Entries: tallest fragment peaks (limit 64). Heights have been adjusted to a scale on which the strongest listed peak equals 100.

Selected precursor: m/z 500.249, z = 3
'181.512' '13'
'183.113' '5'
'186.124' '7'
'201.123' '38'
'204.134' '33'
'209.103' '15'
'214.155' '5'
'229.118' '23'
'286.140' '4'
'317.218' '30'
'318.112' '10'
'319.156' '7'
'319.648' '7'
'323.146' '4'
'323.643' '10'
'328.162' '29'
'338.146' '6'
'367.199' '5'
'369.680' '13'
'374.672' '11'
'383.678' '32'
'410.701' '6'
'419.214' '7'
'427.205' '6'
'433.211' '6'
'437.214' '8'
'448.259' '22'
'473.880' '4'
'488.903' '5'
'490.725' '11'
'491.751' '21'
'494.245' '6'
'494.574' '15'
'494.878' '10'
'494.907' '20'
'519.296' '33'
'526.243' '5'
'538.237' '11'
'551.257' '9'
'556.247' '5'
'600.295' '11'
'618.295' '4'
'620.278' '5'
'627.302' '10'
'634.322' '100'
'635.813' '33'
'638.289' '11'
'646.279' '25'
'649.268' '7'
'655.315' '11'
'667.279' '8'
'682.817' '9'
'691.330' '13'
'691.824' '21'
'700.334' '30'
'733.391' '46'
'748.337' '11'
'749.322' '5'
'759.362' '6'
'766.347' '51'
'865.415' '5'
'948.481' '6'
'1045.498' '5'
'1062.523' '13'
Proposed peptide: VEAHNSQVDAMLGK (99%)
Share of listed intensity explained: 76% | Taxon: Chlamydomonas reinhardtii | Order not shown by the fragments: G13-K14
Peak labels: {"186.124": "y2-H2O", "201.123": "a2", "204.134": "y2", "209.103": "internal AH", "229.118": "b2", "286.140": "internal VDA", "317.218": "y3", "318.112": "internal DAM", "319.648": "b6²⁺", "323.146": "internal AHN", "338.146": "internal EAH", "367.199": "y7²⁺", "374.672": "b7-H2O²⁺", "383.678": "b7²⁺", "433.211": "b8²⁺", "437.214": "b4", "448.259": "y4", "490.725": "b9²⁺", "494.245": "precursor-H2O³⁺", "494.574": "precursor-NH3³⁺", "494.907": "precursor-NH3³⁺ isotope", "519.296": "y5", "526.243": "b10²⁺", "551.257": "b5", "600.295": "y11²⁺", "620.278": "b6-H2O", "627.302": "y12-NH3²⁺", "634.322": "y6", "635.813": "y12²⁺", "638.289": "b6", "691.330": "y13-H2O²⁺", "691.824": "y13-NH3²⁺", "700.334": "y13²⁺", "733.391": "y7", "748.337": "b7-H2O", "749.322": "b7-NH3", "766.347": "b7", "865.415": "b8", "948.481": "y9", "1045.498": "y10-NH3", "1062.523": "y10"}

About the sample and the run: Derived from Chlamydomonas reinhardtii. Cleaved with trypsin. Acquisition was done on Orbitrap Eclipse.